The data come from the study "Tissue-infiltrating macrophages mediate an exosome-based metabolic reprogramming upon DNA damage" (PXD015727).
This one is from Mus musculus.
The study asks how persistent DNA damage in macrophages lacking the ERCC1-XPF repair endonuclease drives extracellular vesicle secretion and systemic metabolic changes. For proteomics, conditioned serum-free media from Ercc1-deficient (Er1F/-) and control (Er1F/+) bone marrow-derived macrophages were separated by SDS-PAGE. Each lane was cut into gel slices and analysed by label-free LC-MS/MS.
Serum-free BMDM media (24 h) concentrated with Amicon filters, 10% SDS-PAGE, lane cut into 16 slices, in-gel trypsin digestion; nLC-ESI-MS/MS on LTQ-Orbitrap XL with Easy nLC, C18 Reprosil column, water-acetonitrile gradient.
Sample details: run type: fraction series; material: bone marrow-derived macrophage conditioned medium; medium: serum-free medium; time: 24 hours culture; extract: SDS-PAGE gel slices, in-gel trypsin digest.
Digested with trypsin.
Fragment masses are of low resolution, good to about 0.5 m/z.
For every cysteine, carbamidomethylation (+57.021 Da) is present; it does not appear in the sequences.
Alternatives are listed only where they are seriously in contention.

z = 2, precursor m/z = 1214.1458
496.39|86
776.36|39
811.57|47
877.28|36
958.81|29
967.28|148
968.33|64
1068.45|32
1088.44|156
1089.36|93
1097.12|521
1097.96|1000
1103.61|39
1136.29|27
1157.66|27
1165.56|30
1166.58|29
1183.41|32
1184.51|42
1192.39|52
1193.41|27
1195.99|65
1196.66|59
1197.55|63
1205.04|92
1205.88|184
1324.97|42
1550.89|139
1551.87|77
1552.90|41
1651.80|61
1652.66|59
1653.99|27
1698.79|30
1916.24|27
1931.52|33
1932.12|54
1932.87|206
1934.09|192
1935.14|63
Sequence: PHPYPALTPEQKKELSDIAHR
Match confidence: 0.99
Molecular formula: C109H171N31O32 | Calculated mass: 2426.2706 Da | Error: +2.6 ppm | Intensity explained: 48% | Backbone bonds with an ion: 10 of 20 | Organism: Mus musculus | Observed mass: 2426.277 Da | Stretches of unproven order: P3-Y4, P5-L7, P9-E10, K13-E14, L15-D17, I18-R21
Explained peaks:
496.39|86 = y4+
776.36|39 = b7+
811.57|47 = y7+
877.28|36 = b8+
958.81|29 = unknown
967.28|148 = y17++
968.33|64 = unknown
1068.45|32 = y9+
1088.44|156 = y19-H2O++
1089.36|93 = unknown
1097.12|521 = y19++
1097.96|1000 = unknown
1103.61|39 = b10+
1136.29|27 = unknown
1157.66|27 = unknown
1165.56|30 = y20++
1166.58|29 = unknown
1183.41|32 = unknown
1184.51|42 = unknown
1192.39|52 = unknown
1193.41|27 = unknown
1195.99|65 = unknown
1196.66|59 = y10+
1197.55|63 = unknown
1205.04|92 = precursor-H2O++
1205.88|184 = unknown
1324.97|42 = y11+
1550.89|139 = y13+
1551.87|77 = y13+ isotope
1552.90|41 = unknown
1651.80|61 = y14+
1652.66|59 = y14+ isotope
1653.99|27 = unknown
1698.79|30 = unknown
1916.24|27 = y17-NH3+
1931.52|33 = unknown
1932.12|54 = b17+
1932.87|206 = y17+
1934.09|192 = unknown
1935.14|63 = unknown